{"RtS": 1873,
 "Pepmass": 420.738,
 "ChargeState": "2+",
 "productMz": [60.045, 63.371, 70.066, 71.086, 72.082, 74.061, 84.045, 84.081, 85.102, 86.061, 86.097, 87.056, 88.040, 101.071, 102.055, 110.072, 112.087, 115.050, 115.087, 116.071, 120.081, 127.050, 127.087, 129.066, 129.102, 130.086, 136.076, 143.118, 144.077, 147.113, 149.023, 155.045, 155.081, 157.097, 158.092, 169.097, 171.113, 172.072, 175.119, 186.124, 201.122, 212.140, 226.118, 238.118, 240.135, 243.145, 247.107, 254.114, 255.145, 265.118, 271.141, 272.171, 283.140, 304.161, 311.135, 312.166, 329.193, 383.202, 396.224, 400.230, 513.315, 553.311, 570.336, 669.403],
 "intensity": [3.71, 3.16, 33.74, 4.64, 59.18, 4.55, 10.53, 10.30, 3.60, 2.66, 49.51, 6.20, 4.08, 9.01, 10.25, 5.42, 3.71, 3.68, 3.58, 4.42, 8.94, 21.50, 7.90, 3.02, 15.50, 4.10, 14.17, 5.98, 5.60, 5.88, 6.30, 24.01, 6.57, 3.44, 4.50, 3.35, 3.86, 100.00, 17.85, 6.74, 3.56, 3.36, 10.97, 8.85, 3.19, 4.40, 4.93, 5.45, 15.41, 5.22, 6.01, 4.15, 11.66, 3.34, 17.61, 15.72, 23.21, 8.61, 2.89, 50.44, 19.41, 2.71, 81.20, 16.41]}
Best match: GNVGLAGPR
Est. probability: 0.99
Runners-up: -
Bond coverage: 7 of 8
Annotation: 70.066 = imm P | 72.082 = imm V | 86.097 = imm L/I | 87.056 = imm N | 101.071 = int. AG-CO | 112.087 = imm R-NH3 | 127.087 = int. GP-CO | 129.066 = int. AG | 129.102 = int. VG-CO | 143.118 = int. GL-CO | 144.077 = a2 | 155.045 = b2-NH3 | 155.081 = int. GP | 157.097 = int. VG | 158.092 = y1-NH3 | 171.113 = int. GL | 172.072 = b2 | 175.119 = y1 | 226.118 = int. AGP | 243.145 = a3 | 254.114 = b3-NH3 | 255.145 = y2-NH3 | 271.141 = b3 | 272.171 = y2 | 311.135 = b4-NH3 | 312.166 = y3-NH3 | 329.193 = y3 | 383.202 = y4-NH3 | 400.230 = y4 | 513.315 = y5 | 553.311 = y6-NH3 | 570.336 = y6 | 669.403 = y7

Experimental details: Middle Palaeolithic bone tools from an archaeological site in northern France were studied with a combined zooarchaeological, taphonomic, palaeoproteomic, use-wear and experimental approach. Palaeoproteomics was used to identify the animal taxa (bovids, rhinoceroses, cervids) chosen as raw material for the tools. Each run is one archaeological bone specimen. Protein digestion was performed with trypsin. The technique used to fragment the peptides was HCD.